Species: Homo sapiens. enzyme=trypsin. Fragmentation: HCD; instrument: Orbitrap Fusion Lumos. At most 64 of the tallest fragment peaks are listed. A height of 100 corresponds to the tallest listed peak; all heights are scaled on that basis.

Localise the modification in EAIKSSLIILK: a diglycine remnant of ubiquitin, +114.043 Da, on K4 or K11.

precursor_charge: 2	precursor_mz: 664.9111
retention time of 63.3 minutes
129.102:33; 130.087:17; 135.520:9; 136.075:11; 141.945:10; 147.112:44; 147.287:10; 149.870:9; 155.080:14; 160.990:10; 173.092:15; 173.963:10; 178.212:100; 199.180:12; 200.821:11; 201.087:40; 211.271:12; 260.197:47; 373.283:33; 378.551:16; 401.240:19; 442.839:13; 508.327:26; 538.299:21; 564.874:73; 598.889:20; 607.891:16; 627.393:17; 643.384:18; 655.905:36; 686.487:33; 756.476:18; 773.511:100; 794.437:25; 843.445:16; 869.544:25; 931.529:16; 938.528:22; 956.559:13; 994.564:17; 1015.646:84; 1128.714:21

Supporting ion data: y1 at 147.112, y2 at 260.197 and y7 at 773.511. Fit: K4, not K11. The site is K4: EAIK(gg)SSLIILK.

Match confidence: secure, 99%
Identified fragments: 147.11 y1; 260.20 y2; 373.28 y3; 686.49 y6; 773.51 y7; 1015.65 y8; 508.33 y8(2+); 1128.71 y9; 564.87 y9(2+); 201.09 b2; 843.45 b7; 956.56 b8; 129.10 y1-H2O; 130.09 y1-NH3; 756.48 y7-NH3; 538.30 b4-H2O; 938.53 b8-H2O; 173.09 a2; 655.91 p-H2O(2+); 401.24 int(SSLI)